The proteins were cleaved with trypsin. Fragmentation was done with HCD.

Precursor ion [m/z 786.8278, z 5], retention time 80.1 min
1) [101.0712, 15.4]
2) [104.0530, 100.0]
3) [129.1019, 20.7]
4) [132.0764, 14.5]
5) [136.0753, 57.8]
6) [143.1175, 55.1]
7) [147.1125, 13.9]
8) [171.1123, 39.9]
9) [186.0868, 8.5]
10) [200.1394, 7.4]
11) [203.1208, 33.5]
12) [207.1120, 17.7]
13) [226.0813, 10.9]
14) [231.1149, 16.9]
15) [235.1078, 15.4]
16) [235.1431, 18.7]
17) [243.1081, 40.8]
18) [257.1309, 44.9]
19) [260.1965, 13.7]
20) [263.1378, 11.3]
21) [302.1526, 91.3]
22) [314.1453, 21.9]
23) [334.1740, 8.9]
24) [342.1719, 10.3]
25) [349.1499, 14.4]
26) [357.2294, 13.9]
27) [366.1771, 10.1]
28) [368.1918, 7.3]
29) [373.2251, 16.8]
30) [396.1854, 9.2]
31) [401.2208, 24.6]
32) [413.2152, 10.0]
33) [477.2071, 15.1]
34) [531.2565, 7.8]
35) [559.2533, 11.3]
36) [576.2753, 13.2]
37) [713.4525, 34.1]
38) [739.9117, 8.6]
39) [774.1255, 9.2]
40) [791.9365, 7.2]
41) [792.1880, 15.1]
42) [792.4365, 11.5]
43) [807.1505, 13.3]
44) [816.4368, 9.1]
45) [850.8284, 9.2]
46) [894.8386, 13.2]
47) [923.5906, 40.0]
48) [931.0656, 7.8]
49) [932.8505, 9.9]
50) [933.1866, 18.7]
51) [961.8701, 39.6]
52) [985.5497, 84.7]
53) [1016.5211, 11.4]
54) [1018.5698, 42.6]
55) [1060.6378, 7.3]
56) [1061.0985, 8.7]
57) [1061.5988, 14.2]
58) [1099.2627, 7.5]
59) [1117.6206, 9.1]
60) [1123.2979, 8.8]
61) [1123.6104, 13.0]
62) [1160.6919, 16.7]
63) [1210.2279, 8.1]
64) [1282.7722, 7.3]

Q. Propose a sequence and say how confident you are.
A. GLMVYANQVASDMMVSLMKTLKVHSSGKPIPASVVLK - 99%

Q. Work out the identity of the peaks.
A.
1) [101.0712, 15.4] imm Q
2) [104.0530, 100.0] imm M
3) [129.1019, 20.7] y1-H2O
4) [132.0764, 14.5] unassigned
5) [136.0753, 57.8] imm Y
6) [143.1175, 55.1] a2
7) [147.1125, 13.9] y1
8) [171.1123, 39.9] b2
9) [186.0868, 8.5] internal-AN
10) [200.1394, 7.4] unassigned
11) [203.1208, 33.5] internal-MV-CO
12) [207.1120, 17.7] internal-YA-CO
13) [226.0813, 10.9] unassigned
14) [231.1149, 16.9] internal-MV
15) [235.1078, 15.4] internal-YA
16) [235.1431, 18.7] internal-VY-CO
17) [243.1081, 40.8] internal-NQ
18) [257.1309, 44.9] unassigned
19) [260.1965, 13.7] y2
20) [263.1378, 11.3] internal-VY
21) [302.1526, 91.3] b3
22) [314.1453, 21.9] internal-ANQ
23) [334.1740, 8.9] internal-VYA
24) [342.1719, 10.3] unassigned
25) [349.1499, 14.4] internal-YAN
26) [357.2294, 13.9] y7++
27) [366.1771, 10.1] unassigned
28) [368.1918, 7.3] unassigned
29) [373.2251, 16.8] a4
30) [396.1854, 9.2] unassigned
31) [401.2208, 24.6] b4
32) [413.2152, 10.0] internal-ANQV
33) [477.2071, 15.1] internal-YANQ
34) [531.2565, 7.8] unassigned
35) [559.2533, 11.3] unassigned
36) [576.2753, 13.2] unassigned
37) [713.4525, 34.1] y7
38) [739.9117, 8.6] unassigned
39) [774.1255, 9.2] y22+++
40) [791.9365, 7.2] unassigned
41) [792.1880, 15.1] unassigned
42) [792.4365, 11.5] unassigned
43) [807.1505, 13.3] y23+++
44) [816.4368, 9.1] unassigned
45) [850.8284, 9.2] y24+++
46) [894.8386, 13.2] unassigned
47) [923.5906, 40.0] y9
48) [931.0656, 7.8] y18++
49) [932.8505, 9.9] y26+++
50) [933.1866, 18.7] y26+++ M+1
51) [961.8701, 39.6] y27+++
52) [985.5497, 84.7] y28+++
53) [1016.5211, 11.4] unassigned
54) [1018.5698, 42.6] y29+++
55) [1060.6378, 7.3] y20++
56) [1061.0985, 8.7] unassigned
57) [1061.5988, 14.2] unassigned
58) [1099.2627, 7.5] y31+++
59) [1117.6206, 9.1] unassigned
60) [1123.2979, 8.8] unassigned
61) [1123.6104, 13.0] unassigned
62) [1160.6919, 16.7] y22++
63) [1210.2279, 8.1] y23++
64) [1282.7722, 7.3] y13

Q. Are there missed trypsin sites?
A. 2, located after K19 and K22.

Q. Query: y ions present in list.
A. y1, y2, y7, y9, y13, y18, y20, y22, y23, y24, y26, y27, y28, y29 and y31.